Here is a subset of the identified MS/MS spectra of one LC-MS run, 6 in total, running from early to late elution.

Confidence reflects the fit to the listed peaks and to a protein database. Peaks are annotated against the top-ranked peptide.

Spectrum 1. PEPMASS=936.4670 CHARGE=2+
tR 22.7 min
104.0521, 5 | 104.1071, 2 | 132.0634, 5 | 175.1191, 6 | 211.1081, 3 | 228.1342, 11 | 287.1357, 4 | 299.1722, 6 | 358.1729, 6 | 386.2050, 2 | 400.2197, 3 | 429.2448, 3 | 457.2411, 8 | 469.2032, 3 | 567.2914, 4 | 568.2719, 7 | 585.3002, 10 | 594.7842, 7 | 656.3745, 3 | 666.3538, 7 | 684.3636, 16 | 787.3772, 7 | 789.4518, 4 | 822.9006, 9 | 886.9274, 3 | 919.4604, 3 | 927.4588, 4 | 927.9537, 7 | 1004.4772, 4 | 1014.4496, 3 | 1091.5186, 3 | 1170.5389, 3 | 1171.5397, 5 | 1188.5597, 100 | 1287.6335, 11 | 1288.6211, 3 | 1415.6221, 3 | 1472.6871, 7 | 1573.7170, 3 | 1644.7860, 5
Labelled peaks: 175.1191 is y(1), 1004.4772 is y(9), 1188.5597 is y(11), 594.7842 is y(11)^2, 1287.6335 is y(12), 787.3772 is y(15)^2, 1644.7860 is y(16), 822.9006 is y(16)^2, 886.9274 is y(17)^2, 228.1342 is b(2), 299.1722 is b(3), 400.2197 is b(4), 457.2411 is b(5), 585.3002 is b(6), 684.3636 is b(7), 1171.5397 is y(11)-NH3, 211.1081 is b(2)-NH3, 567.2914 is b(6)-H2O, 568.2719 is b(6)-NH3, 666.3538 is b(7)-H2O, 429.2448 is a(5), 656.3745 is a(7), 927.4588 is parent-H2O^2, 927.9537 is parent-NH3^2, 287.1357 is internal TGQ, 358.1729 is internal QATG, 386.2050 is internal EQK
First choice: VQATGQVPSGGNSEEQKR
Probability correct: 99%
Modifications: none
Share of listed intensity explained: 85%
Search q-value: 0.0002
Precursor neutral mass: 1870.919 Da
Stretches of unproven order: P8-S9, G10-K17

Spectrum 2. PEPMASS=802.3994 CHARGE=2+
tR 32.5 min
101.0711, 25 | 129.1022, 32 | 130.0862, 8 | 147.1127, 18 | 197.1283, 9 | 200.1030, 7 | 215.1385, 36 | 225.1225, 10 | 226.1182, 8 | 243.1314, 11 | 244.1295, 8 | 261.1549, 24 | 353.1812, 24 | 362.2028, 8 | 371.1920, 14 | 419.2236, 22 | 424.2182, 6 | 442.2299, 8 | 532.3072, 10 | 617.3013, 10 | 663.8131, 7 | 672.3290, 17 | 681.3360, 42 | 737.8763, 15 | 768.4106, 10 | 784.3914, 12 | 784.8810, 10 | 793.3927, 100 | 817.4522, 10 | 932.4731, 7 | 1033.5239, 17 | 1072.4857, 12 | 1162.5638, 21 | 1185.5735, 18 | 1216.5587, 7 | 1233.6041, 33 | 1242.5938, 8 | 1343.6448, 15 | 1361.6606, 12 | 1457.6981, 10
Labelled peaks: 147.1127 is y(1), 261.1549 is y(2), 362.2028 is y(3), 419.2236 is y(4), 532.3072 is y(5), 817.4522 is y(7), 932.4731 is y(8), 1033.5239 is y(9), 1162.5638 is y(10), 1233.6041 is y(11), 617.3013 is y(11)^2, 1361.6606 is y(12), 681.3360 is y(12)^2, 737.8763 is y(13)^2, 243.1314 is b(2), 371.1920 is b(3), 442.2299 is b(4), 1072.4857 is b(9), 1185.5735 is b(10), 1242.5938 is b(11), 1343.6448 is b(12), 1457.6981 is b(13), 129.1022 is y(1)-H2O, 130.0862 is y(1)-NH3, 244.1295 is y(2)-NH3, 225.1225 is b(2)-H2O, 353.1812 is b(3)-H2O, 424.2182 is b(4)-H2O, 663.8131 is b(12)-NH3^2, 215.1385 is a(2), 793.3927 is parent-H2O^2, 200.1030 is internal QA, 101.0711 is immonium Q
First choice: EIQAETDRELGTNK
Probability correct: 99%
Modifications: none
Share of listed intensity explained: 89%
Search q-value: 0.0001
Protein's organism: Marchantia polymorpha
Precursor neutral mass: 1602.784 Da
Stretches of unproven order: R8-E9

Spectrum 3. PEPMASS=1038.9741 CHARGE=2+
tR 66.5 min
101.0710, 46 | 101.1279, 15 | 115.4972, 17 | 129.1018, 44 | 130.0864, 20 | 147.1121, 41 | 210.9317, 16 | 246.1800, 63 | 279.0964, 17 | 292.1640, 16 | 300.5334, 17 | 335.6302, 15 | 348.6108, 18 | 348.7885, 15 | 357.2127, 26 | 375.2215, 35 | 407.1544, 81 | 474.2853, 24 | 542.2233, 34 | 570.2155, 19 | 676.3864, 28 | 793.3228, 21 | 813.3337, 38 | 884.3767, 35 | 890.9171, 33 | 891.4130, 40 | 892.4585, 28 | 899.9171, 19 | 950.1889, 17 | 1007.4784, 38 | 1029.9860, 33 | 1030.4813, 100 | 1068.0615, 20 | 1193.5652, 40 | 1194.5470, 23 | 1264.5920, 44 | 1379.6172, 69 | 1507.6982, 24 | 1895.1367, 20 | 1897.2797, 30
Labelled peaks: 147.1121 is y(1), 246.1800 is y(2), 375.2215 is y(3), 474.2853 is y(4), 676.3864 is y(6), 892.4585 is y(8), 1007.4784 is y(9), 1193.5652 is y(10), 1264.5920 is y(11), 1379.6172 is y(12), 1507.6982 is y(13), 899.9171 is y(15)^2, 279.0964 is b(2), 407.1544 is b(3), 570.2155 is b(4), 813.3337 is b(6), 884.3767 is b(7), 129.1018 is y(1)-H2O, 130.0864 is y(1)-NH3, 357.2127 is y(3)-H2O, 890.9171 is y(15)-H2O^2, 891.4130 is y(15)-NH3^2, 793.3228 is b(13)-H2O^2, 542.2233 is a(4), 292.1640 is internal YK, 101.0710 is immonium Q
First choice: YDQYKDAWDTDTTVEVK
Probability correct: 99%
Modifications: none
Share of listed intensity explained: 72%
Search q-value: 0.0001
Protein's organism: Marchantia polymorpha
Precursor neutral mass: 2075.934 Da
Stretches of unproven order: Y1-D2, T10-D11

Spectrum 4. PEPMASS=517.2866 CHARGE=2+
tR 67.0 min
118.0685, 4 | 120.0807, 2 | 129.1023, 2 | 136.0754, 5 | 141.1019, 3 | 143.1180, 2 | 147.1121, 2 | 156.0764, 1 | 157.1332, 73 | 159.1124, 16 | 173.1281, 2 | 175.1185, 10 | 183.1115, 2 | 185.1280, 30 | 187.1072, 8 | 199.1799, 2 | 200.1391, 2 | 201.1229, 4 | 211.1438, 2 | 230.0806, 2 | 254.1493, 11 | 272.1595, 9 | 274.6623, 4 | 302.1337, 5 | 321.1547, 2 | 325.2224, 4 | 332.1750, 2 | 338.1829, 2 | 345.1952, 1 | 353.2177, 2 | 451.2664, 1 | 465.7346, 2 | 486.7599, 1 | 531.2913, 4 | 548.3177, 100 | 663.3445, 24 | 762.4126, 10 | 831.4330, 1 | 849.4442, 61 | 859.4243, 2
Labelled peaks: 175.1185 is y(1), 338.1829 is y(2), 451.2664 is y(3), 548.3177 is y(4), 274.6623 is y(4)^2, 663.3445 is y(5), 332.1750 is y(5)^2, 762.4126 is y(6), 849.4442 is y(7), 185.1280 is b(2), 272.1595 is b(3), 321.1547 is y(2)-NH3, 531.2913 is y(4)-NH3, 831.4330 is y(7)-H2O, 254.1493 is b(3)-H2O, 353.2177 is b(4)-H2O, 157.1332 is a(2), 159.1124 is internal SV-CO, 173.1281 is internal LS-CO, 183.1115 is internal LS-H2O, 187.1072 is internal SV, 201.1229 is internal LS, 211.1438 is internal PL, 302.1337 is internal SVD, 136.0754 is immonium Y
First choice: ALSVDPLYR
Probability correct: 99%
Modifications: none
Share of listed intensity explained: 92%
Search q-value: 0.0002
Precursor neutral mass: 1032.559 Da
Stretches of unproven order: A1-L2

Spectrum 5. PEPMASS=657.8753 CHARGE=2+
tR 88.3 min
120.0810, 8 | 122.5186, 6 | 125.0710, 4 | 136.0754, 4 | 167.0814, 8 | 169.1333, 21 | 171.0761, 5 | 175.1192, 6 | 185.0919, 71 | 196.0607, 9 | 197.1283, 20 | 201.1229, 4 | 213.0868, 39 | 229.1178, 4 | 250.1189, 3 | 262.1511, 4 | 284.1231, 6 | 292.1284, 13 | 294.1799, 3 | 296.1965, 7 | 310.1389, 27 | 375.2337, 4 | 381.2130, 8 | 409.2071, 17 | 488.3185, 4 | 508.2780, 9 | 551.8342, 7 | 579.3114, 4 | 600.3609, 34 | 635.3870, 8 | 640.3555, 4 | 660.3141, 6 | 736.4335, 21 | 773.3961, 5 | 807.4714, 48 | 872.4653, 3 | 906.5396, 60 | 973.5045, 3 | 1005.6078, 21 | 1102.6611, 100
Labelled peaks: 175.1192 is y(1), 262.1511 is y(2), 375.2337 is y(3), 488.3185 is y(4), 635.3870 is y(5), 736.4335 is y(6), 807.4714 is y(7), 906.5396 is y(8), 1005.6078 is y(9), 1102.6611 is y(10), 551.8342 is y(10)^2, 600.3609 is y(11)^2, 213.0868 is b(2), 310.1389 is b(3), 409.2071 is b(4), 508.2780 is b(5), 579.3114 is b(6), 292.1284 is b(3)-H2O, 185.0919 is a(2), 381.2130 is a(4), 169.1333 is internal PV-CO, 197.1283 is internal PV, 201.1229 is internal IS, 294.1799 is internal PPV, 296.1965 is internal PVV, 120.0810 is immonium F
First choice: DPPVVATFLISR
Probability correct: 99%
Modifications: none
Share of listed intensity explained: 89%
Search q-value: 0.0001
Precursor neutral mass: 1313.736 Da
Stretches of unproven order: none

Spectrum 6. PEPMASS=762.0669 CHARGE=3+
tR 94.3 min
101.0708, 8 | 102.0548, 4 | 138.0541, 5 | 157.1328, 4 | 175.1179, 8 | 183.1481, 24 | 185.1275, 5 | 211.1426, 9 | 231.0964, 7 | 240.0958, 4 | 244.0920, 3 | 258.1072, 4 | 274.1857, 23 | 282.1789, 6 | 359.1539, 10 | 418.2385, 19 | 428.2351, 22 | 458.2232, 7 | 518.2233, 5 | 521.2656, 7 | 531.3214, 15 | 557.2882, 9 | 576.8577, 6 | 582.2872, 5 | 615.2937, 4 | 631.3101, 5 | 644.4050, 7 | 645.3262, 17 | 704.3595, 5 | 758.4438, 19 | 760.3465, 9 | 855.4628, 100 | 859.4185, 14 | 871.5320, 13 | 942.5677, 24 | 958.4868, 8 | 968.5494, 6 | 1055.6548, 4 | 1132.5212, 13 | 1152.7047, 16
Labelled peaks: 175.1179 is y(1), 274.1857 is y(2), 645.3262 is y(6), 855.4628 is y(8), 428.2351 is y(8)^2, 968.5494 is y(9), 518.2233 is b(5), 631.3101 is b(6), 760.3465 is b(7), 859.4185 is b(8), 958.4868 is b(9), 183.1481 is internal IP-CO, 211.1426 is internal IP, 231.0964 is internal TE, 240.0958 is internal EQ-H2O, 258.1072 is internal EQ, 359.1539 is internal TEQ, 582.2872 is internal PIGQAD, 101.0708 is immonium Q, 102.0548 is immonium E
First choice: AM[Oxidation]EGLLEVVTEQIPIGQADVR
Probability correct: 99%
Modifications: oxidation on M2
Share of listed intensity explained: 60%
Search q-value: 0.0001
Protein's organism: Marchantia polymorpha
Precursor neutral mass: 2283.179 Da
Stretches of unproven order: A1-L5, T10-Q12, P14-I15, G16-D19
Apparently also in the isolation window: LASGEVFGQDQPIALNLLGSVR (3+), giving 185.1275 is b(2), 418.2385 is y(4), 458.2232 is b(5), 531.3214 is y(5), 557.2882 is b(6), 644.4050 is y(6), 704.3595 is b(7), 758.4438 is y(7), 871.5320 is y(8), 942.5677 is y(9), 1055.6548 is y(10), 1132.5212 is b(11), 1152.7047 is y(11)

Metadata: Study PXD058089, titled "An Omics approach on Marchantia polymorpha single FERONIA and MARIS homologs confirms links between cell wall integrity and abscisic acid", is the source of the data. Taxonomy: Marchantia polymorpha. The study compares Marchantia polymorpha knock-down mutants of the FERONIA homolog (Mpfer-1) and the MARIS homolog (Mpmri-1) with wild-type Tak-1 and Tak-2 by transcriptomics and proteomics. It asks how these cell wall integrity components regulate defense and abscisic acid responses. The proteins were cleaved with trypsin. Acquired on Q Exactive Plus with HCD.